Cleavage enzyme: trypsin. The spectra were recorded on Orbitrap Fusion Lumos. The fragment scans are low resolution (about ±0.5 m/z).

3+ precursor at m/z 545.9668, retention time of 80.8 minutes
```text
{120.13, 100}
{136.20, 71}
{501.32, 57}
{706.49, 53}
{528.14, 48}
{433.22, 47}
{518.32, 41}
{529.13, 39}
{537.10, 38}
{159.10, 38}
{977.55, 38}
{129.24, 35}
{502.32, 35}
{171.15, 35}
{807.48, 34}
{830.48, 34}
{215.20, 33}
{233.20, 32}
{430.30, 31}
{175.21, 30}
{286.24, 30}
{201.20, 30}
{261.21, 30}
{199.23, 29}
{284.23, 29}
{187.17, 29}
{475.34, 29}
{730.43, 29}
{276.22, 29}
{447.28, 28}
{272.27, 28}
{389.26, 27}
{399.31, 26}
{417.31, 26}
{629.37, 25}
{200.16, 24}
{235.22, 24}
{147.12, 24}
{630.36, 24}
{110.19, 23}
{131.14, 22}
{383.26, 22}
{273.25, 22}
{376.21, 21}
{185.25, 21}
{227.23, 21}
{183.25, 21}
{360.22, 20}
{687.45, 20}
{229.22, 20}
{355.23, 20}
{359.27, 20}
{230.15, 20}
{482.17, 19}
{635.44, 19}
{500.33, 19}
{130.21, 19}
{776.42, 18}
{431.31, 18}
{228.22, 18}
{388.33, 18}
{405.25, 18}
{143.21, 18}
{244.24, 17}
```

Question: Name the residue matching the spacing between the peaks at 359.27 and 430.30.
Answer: A difference of 71.03 is observed; it matches alanine (A), residue mass 71.04.

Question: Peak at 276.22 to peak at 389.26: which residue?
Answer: The gap is 113.04, which matches leucine or isoleucine (L/I), residue mass 113.08.

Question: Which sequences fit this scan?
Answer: FQLLQLYTQAASPR
Confidence: almost certain, 99%

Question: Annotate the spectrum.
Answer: imm F = 120.13 | imm Y = 136.20 | y5 = 501.32 | y4 = 430.30 | y1 = 175.21 | y7 = 730.43 | b2 = 276.22 | y8++ = 447.28 | y2 = 272.27 | b3 = 389.26 | y6 = 629.37 | y3 = 359.27

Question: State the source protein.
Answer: Uncharacterized protein (SPN3US_0226, G5DEW9), residues 51 to 64.

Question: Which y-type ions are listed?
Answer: y1, y2, y3, y4, y5, y6, y7 and y8.

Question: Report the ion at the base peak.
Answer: m/z 120.13 is assigned as imm F, that is, the immonium ion of phenylalanine.